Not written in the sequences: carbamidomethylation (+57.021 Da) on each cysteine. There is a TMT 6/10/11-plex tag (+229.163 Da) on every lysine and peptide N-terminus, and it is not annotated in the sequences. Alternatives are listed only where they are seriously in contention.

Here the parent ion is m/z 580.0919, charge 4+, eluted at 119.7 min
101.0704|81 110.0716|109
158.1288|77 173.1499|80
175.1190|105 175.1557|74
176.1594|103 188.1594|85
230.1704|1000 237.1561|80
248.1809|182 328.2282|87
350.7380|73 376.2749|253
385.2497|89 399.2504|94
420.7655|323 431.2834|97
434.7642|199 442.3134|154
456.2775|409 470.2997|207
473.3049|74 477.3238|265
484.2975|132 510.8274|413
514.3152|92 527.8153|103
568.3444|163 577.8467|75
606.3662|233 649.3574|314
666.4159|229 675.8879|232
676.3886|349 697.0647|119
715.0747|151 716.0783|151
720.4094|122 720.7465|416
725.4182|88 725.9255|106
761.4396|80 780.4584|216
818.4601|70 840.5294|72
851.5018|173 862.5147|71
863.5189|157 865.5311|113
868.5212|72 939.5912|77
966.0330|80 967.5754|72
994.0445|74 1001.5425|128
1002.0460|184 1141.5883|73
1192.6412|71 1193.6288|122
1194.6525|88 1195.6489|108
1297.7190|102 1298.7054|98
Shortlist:
* SRPLNAVSQDGKETK, probability 99%
PTMs: only the fixed ones; Molecular formula: C91[13C]12H176N25[15N]3O31; Calculated monoisotopic mass: 2316.3370 Da; Error: +0.6 ppm; Intensity explained: 54%; Neutral mass: 2316.338 Da
Peak assignments: 101.0704 [Q immonium], 230.1704 [cleaved tag], 237.1561 [b2++], 376.2749 [y1+], 399.2504 [b5++], 434.7642 [b6++], 456.2775 [b2-NH3+], 473.3049 [b2+], 477.3238 [y2+], 484.2975 [b7++], 510.8274 [y5++], 527.8153 [b8++], 568.3444 [y6++], 606.3662 [y3+], 649.3574 [b10++], 666.4159 [b4-NH3+], 675.8879 [y8++], 676.3886 [y8++ iso1], 725.4182 [y9++], 725.9255 [y9++ iso1], 780.4584 [b5-NH3+], 840.5294 [a6+], 851.5018 [b6-NH3+], 868.5212 [b6+], 1297.7190 [b10+]

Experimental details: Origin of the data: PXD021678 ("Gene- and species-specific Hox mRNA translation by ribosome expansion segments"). Biological source: Mus musculus. The peptides come from proteins digested with trypsin. The measurements used LTQ Orbitrap Elite as the mass spectrometer and HCD for fragmentation.